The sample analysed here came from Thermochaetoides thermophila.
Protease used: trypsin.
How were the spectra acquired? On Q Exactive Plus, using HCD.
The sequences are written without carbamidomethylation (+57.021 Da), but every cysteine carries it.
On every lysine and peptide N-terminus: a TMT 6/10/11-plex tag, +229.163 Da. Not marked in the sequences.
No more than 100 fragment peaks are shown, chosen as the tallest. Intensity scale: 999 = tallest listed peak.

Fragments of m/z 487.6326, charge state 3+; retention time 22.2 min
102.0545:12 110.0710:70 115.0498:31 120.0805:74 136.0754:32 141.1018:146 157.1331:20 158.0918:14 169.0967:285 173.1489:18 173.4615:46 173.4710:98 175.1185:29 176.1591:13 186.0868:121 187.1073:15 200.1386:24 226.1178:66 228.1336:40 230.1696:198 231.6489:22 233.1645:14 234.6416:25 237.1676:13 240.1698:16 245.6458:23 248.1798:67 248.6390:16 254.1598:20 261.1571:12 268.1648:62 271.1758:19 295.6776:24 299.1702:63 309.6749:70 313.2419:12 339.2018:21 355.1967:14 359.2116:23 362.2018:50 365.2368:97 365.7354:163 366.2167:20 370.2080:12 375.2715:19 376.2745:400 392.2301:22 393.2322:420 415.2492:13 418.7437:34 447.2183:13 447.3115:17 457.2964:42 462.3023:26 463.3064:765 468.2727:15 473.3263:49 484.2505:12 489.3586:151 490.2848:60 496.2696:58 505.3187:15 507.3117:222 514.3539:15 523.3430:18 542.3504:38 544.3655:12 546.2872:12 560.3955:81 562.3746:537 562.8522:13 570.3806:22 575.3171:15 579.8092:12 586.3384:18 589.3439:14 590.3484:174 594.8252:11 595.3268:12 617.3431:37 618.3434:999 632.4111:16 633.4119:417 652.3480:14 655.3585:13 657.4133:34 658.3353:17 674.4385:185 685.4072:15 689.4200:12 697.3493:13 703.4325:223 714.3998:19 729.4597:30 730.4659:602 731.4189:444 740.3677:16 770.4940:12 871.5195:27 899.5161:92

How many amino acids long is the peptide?
It has 9 residues.

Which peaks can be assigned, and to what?
376.2745 y1
463.3064 y2
562.3746 y3
633.4119 y4
730.4659 y5
365.7354 y5^2
393.2322 b1
490.2848 b2
618.3434 b3
899.5161 b6
544.3655 y3-H2O
714.3998 b4-NH3
365.2368 a1
590.3484 a3
871.5195 a6
141.1018 int PA-CO
169.0967 int PA
187.1073 int VS
226.1178 int PQ
268.1648 int PAV
339.2018 int PQL
355.1967 int PAVS
136.0754 imm Y
230.1696 tag ion

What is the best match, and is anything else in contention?
YPQLPAVSK (99%)

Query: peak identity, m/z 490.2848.
The m/z 490.2848 peak is b2, meaning the first 2 residues (YP), charge 1+.

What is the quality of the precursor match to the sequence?
Referenced to the computed m/z of 487.6341, the error is -3.1 ppm.

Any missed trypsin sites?
No.